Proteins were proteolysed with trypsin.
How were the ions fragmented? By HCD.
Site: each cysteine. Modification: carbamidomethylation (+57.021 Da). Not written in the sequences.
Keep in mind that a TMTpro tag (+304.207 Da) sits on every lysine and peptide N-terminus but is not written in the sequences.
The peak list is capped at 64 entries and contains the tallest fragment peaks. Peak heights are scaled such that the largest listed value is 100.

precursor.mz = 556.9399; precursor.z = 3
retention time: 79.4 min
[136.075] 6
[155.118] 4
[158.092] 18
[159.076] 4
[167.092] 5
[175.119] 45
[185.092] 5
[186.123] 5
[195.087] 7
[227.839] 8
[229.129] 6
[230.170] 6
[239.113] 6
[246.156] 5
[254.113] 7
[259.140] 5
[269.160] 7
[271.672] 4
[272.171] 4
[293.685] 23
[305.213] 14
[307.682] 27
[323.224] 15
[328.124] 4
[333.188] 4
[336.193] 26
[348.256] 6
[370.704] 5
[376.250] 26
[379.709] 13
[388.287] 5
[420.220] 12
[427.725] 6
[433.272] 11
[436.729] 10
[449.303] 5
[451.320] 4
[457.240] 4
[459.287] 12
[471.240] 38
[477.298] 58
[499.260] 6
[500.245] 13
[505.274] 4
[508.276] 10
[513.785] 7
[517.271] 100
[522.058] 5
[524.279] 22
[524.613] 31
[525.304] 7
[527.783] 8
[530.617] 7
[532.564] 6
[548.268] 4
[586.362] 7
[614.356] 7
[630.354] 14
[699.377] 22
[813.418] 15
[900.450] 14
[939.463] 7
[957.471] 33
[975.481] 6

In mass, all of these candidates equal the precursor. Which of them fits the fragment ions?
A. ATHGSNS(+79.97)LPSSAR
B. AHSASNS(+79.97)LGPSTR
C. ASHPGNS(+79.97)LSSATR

The answer is A. Matched b and y ions by option: 14 for A, 8 for B and 2 for C.

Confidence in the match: near certain
Fragment annotation: 175.119 [y1+ +R], 246.156 [y2+ +A], 333.188 [y3+ +S], 420.220 [y4+ +S], 517.271 [y5+ +P], 259.140 [y5++], 630.354 [y6+ +L], 376.250 [b1+ +A], 477.298 [b2+ +T], 614.356 [b3+ +H], 307.682 [b3++], 336.193 [b4++ +G], 379.709 [b5++ +S], 436.729 [b6++ +N], 158.092 [y1-NH3+], 229.129 [y2-NH3+], 499.260 [y5-H2O+], 500.245 [y5-NH3+], 699.377 [y7-H3PO4+], 813.418 [y8-H3PO4+], 900.450 [y9-H3PO4+], 957.471 [y10-H3PO4+], 459.287 [b2-H2O+], 370.704 [b5-H2O++], 427.725 [b6-H2O++], 471.240 [b7-H3PO4++], 527.783 [b8-H3PO4++], 348.256 [a1+], 449.303 [a2+], 586.362 [a3+], 524.279 [prec-H3PO4+++], 159.076 [int SA], 167.092 [int HG-CO], 185.092 [int PS], 195.087 [int HG], 239.113 [int TH], 305.213 [cleaved tag], 524.613 [prec-H3PO4+++ iso1]